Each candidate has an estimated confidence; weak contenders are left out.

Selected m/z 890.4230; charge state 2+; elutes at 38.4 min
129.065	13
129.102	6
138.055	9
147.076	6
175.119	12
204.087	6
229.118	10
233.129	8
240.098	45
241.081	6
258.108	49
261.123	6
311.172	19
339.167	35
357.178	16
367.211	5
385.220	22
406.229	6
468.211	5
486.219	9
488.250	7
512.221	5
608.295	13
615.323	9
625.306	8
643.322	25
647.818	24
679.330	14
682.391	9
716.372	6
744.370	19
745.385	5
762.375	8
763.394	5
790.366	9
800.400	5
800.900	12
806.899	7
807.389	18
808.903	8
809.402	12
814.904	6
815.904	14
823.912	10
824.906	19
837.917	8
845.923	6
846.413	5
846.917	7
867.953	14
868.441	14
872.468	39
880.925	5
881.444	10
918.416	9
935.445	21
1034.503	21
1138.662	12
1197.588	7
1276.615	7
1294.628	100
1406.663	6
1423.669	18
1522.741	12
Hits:
1) EQVEPYVQQASDSATK: 0.99
Modified residues: none
Calculated mass: 1778.8323 Da
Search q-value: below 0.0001
Residues whose order the peaks leave open: E1-Q2, S11-D12, S13-K16
Peak identities:
ion	m/z
y1-H2O	129.10
internal-VE	229.12
internal-PY-CO	233.13
b2-H2O	240.10
b2-NH3	241.08
b2	258.11
internal-PY	261.12
b3-H2O	339.17
b3	357.18
y4	406.23
b4-H2O	468.21
b4	486.22
internal-PYVQ	488.25
y6	608.30
y12²⁺	647.82
y7	679.33
y8-NH3	790.37
y8	807.39
y9-NH3	918.42
y9	935.45
y10	1034.50
y11	1197.59
y12-H2O	1276.62
y12	1294.63
y13-NH3	1406.66
y13	1423.67
y14	1522.74

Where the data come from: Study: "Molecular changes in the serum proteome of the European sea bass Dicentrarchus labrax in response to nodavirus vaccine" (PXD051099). Taxonomy: Dicentrarchus labrax. Experimental condition: material: blood serum. Digested with trypsin. Source instrument: Orbitrap Exploris 480.